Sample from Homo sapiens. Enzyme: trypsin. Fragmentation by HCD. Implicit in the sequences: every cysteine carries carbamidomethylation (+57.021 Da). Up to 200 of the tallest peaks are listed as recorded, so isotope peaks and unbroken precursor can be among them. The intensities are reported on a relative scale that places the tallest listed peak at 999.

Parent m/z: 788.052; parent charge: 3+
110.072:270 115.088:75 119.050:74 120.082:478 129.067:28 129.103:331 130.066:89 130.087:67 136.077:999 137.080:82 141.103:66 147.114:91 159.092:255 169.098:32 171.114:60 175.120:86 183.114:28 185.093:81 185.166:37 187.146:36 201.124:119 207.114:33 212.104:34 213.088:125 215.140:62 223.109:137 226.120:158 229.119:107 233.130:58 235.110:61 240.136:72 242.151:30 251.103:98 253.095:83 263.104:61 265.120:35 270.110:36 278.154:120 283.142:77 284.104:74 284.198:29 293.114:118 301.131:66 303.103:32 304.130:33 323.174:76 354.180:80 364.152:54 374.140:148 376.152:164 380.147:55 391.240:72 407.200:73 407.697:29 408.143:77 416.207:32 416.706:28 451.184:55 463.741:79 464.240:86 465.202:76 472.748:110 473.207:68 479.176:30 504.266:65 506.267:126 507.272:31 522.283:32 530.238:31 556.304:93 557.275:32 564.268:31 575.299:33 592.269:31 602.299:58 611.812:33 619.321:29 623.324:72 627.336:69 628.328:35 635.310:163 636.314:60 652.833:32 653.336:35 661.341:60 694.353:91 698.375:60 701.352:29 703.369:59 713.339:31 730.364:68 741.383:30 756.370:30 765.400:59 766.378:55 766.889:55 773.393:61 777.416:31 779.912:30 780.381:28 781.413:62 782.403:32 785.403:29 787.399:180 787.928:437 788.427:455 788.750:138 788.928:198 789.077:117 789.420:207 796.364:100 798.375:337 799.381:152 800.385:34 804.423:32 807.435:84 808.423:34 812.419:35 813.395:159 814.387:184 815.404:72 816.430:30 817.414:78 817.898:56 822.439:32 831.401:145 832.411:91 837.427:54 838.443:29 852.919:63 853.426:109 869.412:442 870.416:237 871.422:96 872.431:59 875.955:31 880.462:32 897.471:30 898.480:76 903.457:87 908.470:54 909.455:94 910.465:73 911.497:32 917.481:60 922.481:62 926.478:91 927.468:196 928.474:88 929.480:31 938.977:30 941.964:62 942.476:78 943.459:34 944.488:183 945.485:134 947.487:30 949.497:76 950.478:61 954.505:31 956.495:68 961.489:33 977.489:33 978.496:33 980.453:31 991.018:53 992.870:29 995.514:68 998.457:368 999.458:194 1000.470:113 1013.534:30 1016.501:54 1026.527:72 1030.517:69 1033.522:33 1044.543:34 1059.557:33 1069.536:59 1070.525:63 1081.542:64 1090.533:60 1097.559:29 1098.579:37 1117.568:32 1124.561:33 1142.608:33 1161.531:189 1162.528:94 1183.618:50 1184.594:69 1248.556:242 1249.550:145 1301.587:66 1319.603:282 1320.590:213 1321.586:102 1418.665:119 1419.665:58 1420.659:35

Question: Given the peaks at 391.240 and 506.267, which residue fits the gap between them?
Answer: The interval measures 115.027 and matches aspartate (D), residue mass 115.027.

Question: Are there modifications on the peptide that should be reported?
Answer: The answer is no.

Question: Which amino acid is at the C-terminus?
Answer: Residue: lysine (K).

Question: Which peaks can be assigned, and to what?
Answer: 147.114: y1+ +K; 278.154: y2+ +M; 391.240: y3+ +L; 506.267: y4+ +D; 635.310: y5+ +E; 798.375: y6+ +Y; 869.412: y7+ +A; 998.457: y8+ +E; 1161.531: y9+ +Y; 1248.556: y10+ +S; 1319.603: y11+ +A; 1418.665: y12+ +V; 766.378: y13++ +L; 301.131: b2+ +WN; 602.299: b5+ +STL; 730.364: b6+ +Q; 831.401: b7+ +T; 944.488: b8+ +L; 129.103: y1-H2O+; 130.087: y1-NH3+; 980.453: y8-H2O+; 1301.587: y11-H2O+; 284.104: b2-NH3+; 713.339: b6-NH3+; 813.395: b7-H2O+; 814.387: b7-NH3+; 926.478: b8-H2O+; 927.468: b8-NH3+; 1026.527: b9-NH3+; 1097.559: b10-NH3+; 1183.618: b11-H2O+; 1184.594: b11-NH3+; 171.114: int. VA; 187.146: int. TL-CO; 201.124: int. DL-CO; 207.114: int. AY-CO; 215.140: int. TL; 223.109: int. SY-CO; 229.119: int. DL; 235.110: int. AY; 242.151: int. LQ; 251.103: int. SY; 265.120: int. YE-CO; 284.198: int. LVA; 293.114: int. YE; 364.152: int. YEA; 380.147: int. SYE; 408.143: int. YED; 451.184: int. ASYE; 136.077: immonium Y; 159.092: immonium W; 137.080: immonium Y 13C; 507.272: y4+ 13C; 636.314: y5+ 13C; 799.381: y6+ 13C; 800.385: y6+ 13C2; 832.411: b7+ 13C; 870.416: y7+ 13C; 871.422: y7+ 13C2; 872.431: y7+ 13C3; 928.474: b8-NH3+ 13C; 929.480: b8-NH3+ 13C2; 945.485: b8+ 13C; 999.458: y8+ 13C; 1000.470: y8+ 13C2; 1162.528: y9+ 13C; 1249.550: y10+ 13C; 1419.665: y12+ 13C; 1420.659: y12+ 13C2

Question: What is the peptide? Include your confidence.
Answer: WNSTLQTLVASYEAYEDLMK, almost certain